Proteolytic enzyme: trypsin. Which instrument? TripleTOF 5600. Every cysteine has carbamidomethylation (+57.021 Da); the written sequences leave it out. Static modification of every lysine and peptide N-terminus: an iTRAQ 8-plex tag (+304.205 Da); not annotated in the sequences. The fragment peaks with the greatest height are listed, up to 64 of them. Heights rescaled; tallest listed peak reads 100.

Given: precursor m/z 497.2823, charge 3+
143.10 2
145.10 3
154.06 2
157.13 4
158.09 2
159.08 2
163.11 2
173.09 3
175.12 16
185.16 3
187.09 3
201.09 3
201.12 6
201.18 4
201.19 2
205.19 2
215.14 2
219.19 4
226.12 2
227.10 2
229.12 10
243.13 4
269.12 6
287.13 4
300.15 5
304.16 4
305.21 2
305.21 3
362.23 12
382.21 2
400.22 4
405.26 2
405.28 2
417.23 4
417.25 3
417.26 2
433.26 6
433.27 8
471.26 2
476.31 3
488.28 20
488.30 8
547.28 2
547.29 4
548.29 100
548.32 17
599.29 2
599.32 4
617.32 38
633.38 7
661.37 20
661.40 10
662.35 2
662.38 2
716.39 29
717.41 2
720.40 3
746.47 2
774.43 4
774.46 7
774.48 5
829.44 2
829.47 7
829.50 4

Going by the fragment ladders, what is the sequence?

The 3+ precursor ion, m/z 497.2823, has neutral mass 1488.825 Da.

In the y series, reading runs from the C-terminus and begins at water plus a proton (19.018):
y1 175.12: +156.10 = R
y2 304.16: +129.04 = E
y3 417.25: +113.09 = L/I
y4 488.28: +71.03 = A
y5 617.32: +129.04 = E
y6 716.39: +99.07 = V
y7 829.47: +113.08 = L/I
Remaining mass between the last y ion and MH+: 660.36 = unidentified residues

b series read N-terminus first; origin at a proton (1.007):
b1 362.23: +361.22 = G with the terminal +304.21
b2 433.27: +71.04 = A
b3 548.29: +115.02 = D
b4 661.37: +113.08 = L/I
b5 774.46: +113.09 = L/I

Peptide: GADILVEALER | calculated mass: 1488.845 Da. These steps cannot tell L from I.

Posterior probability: 0.99
Matched peaks: 548.29: b3; 617.32: y5; 716.39: y6; 661.37: b4; 488.28: y4; 175.12: y1; 362.23: b1; 229.12: internal DI; 433.27: b2; 633.38: a4; 774.46: b5; 829.47: y7; 201.12: internal DI-CO; 300.15: y5-H2O^2; 287.13: y2-NH3; 304.16: y2; 243.13: internal LE; 400.22: y3-NH3; 599.32: y5-H2O; 305.21: tag ion; 173.09: internal EA-CO; 201.09: internal EA; 417.25: y3; 215.14: internal LE-CO; 158.09: y1-NH3; 471.26: y4-NH3; 746.47: a5; 662.38: b4 M+1